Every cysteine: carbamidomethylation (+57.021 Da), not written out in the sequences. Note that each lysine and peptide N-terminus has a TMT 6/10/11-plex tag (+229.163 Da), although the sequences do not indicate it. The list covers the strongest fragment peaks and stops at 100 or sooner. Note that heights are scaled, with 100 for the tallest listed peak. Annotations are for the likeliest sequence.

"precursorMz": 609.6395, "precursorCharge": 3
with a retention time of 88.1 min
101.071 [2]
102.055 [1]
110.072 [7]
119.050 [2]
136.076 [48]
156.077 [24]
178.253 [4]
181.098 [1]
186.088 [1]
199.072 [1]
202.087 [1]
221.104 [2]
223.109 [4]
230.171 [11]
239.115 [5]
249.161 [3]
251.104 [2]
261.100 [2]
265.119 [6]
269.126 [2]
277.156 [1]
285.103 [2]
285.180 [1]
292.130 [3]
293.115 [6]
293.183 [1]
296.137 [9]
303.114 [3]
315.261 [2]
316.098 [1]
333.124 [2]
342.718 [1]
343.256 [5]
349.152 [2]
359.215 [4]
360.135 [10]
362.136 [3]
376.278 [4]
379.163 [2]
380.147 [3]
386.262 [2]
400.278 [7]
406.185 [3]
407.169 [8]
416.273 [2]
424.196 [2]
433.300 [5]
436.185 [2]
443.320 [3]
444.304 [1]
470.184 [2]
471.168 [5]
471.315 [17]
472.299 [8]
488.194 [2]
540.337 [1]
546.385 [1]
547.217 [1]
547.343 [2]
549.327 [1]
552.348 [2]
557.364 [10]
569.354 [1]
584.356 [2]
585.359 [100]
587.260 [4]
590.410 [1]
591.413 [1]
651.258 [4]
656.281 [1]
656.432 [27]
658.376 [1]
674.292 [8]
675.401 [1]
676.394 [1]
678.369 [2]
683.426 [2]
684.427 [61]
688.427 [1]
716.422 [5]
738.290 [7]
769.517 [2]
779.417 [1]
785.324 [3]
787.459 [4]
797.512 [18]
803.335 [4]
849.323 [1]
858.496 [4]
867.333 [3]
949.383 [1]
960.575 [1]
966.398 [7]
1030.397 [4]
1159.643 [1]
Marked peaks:
mz,ion
585.359,b4
684.427,b5
136.076,immonium Y
656.432,a5
156.077,y1
797.512,b6
471.315,b3
230.171,cleaved tag
360.135,y3
557.364,a4
296.137,y3-CH4SO
674.292,y6-CH4SO
966.398,y8-CH4SO
110.072,immonium H
738.290,y6
400.278,b2
293.115,int YE
265.119,int YE-CO
471.168,y4-NH3
239.115,y2-CH4SO
343.256,b1
803.335,y7-CH4SO
1030.397,y8
223.109,int SY-CO
651.258,y5
587.260,y5-CH4SO
443.320,a3
303.114,y2
362.136,int YES-H2O
380.147,int YES
249.161,int IY-CO
867.333,y7
292.130,int YQ
488.194,y4
769.517,a6
315.261,a1
285.103,y2-H2O
424.196,y4-CH4SO
436.185,int SYQG
470.184,y4-H2O
349.152,int YQG
333.124,int QGM[+15.9949]
251.104,int SY
101.071,immonium Q
379.163,int SYQ
849.323,y7-H2O
186.088,int AN
960.575,b7
102.055,immonium E
277.156,int IY
Best match: LGANVIYESYQGM[+15.9949]H, high, 99%
Chemical formula: C78[13C]4H124N19[15N]O25S
Theoretical neutral mass: 1825.8872 Da
Mass error: +5.2 ppm
Intensity explained: 82%
Species: Desulfitobacterium hafniense
Observed mass: 1825.897 Da
Termini: one end was not made by the enzyme

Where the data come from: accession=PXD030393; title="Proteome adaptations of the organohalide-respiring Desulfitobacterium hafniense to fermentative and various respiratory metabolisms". The sample derives from Desulfitobacterium hafniense DCB-2. Experimental condition: strain: DCB-2; material: cells; extract: OFF-Gel peptide fraction; fraction: 05. Digested with trypsin. Precursors were fragmented using HCD; instrument: Orbitrap Fusion Lumos.